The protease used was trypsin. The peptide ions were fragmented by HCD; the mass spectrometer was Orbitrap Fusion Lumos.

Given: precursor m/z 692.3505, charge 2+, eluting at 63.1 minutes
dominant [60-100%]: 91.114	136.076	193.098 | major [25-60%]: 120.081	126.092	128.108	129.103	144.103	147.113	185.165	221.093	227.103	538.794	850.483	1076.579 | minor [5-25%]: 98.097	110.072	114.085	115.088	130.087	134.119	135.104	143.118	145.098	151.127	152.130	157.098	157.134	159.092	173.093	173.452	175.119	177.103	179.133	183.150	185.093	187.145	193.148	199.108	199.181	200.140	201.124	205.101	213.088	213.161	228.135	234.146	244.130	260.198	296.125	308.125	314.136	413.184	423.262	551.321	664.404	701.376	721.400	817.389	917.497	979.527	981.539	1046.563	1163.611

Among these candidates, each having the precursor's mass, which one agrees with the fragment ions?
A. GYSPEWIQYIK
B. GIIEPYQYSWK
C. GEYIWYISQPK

Answer: A
Count of matched b and y ions: 12 for A, 1 for B and 1 for C.

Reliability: 99%
Annotated peaks:
- 147.11: y1
- 260.20: y2
- 423.26: y3
- 551.32: y4
- 664.40: y5
- 850.48: y6
- 979.53: y7
- 1076.58: y8
- 538.79: y8^2
- 1163.61: y9
- 221.09: b2
- 308.13: b3
- 129.10: y1-H2O
- 130.09: y1-NH3
- 193.10: a2
- 296.13: int. SPE-H2O
- 314.14: int. SPE
- 413.18: int. PEW
- 817.39: int. PEWIQY
- 136.08: Y immonium
- 159.09: W immonium